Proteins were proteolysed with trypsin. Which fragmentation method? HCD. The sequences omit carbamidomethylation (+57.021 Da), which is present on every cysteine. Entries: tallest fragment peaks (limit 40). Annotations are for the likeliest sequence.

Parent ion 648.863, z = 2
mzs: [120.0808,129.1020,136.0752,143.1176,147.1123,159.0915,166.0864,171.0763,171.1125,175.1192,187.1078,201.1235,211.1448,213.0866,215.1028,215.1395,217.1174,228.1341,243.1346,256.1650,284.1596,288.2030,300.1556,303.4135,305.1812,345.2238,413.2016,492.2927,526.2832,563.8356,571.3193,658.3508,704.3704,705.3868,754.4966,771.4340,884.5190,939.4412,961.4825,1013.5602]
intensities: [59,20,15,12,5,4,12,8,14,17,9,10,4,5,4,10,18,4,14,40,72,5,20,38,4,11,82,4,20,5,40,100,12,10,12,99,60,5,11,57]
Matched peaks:
- GL-CO internal, 143.1176
- b2, 171.0763
- GL internal, 171.1125
- y1, 175.1192
- LS internal, 201.1235
- LE-CO internal, 215.1395
- LE internal, 243.1346
- a3, 256.1650
- b3, 284.1596
- y2, 288.2030
- GLE internal, 300.1556
- y3, 345.2238
- b4, 413.2016
- b5, 526.2832
- y5, 571.3193
- y6, 658.3508
- y7, 771.4340
- y8, 884.5190
- y9, 1013.5602
Possible peptides:
1) [+42.0106]-AGLEILSPEGLR | almost certain
Elemental formula: C57H97N15O19; Cleavages seen: 9 of 11; Precursor neutral mass: 1295.711 Da